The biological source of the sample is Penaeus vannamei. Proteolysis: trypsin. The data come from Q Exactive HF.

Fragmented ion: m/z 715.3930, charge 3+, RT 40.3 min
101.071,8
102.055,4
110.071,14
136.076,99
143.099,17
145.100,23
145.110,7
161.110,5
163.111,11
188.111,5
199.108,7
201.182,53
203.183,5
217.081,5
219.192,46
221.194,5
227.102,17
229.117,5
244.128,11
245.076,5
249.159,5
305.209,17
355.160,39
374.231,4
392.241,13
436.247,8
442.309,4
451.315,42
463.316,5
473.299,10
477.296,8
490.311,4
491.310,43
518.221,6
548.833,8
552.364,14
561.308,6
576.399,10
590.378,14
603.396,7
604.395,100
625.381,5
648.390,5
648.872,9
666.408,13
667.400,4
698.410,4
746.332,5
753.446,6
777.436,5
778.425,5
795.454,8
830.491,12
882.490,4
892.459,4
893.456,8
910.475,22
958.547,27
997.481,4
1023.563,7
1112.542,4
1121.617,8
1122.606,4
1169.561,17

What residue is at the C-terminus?
K = lysine.

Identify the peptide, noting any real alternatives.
{"(+304.21)-SVIPEQYLDENTK(+304.21)": "99%"}

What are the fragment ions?
451.315 [y_1] | 552.364 [y_2] | 666.408 [y_3] | 795.454 [y_4] | 910.475 [y_5] | 1023.563 [y_6] | 392.241 [b_1] | 491.310 [b_2] | 604.395 [b_3] | 830.491 [b_5] | 958.547 [b_6] | 1121.617 [b_7] | 648.390 [y_3-H2O] | 777.436 [y_4-H2O] | 778.425 [y_4-NH3] | 892.459 [y_5-H2O] | 893.456 [y_5-NH3] | 473.299 [b_2-H2O] | 463.316 [a_2] | 576.399 [a_3] | 199.108 [int(PE-CO)] | 217.081 [int(DE-CO)] | 227.102 [int(PE)] | 229.117 [int(LD)] | 245.076 [int(DE)] | 355.160 [int(PEQ)] | 518.221 [int(PEQY)] | 746.332 [int(PEQYLD)] | 101.071 [Imm-Q] | 102.055 [Imm-E] | 136.076 [Imm-Y] | 305.209 [tag ion]

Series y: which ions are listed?
y1, y2, y3, y4, y5 and y6.

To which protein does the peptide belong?
S-adenosylmethionine synthase (C7M84_023930, A0A3R7MHS2), residues 237 to 249.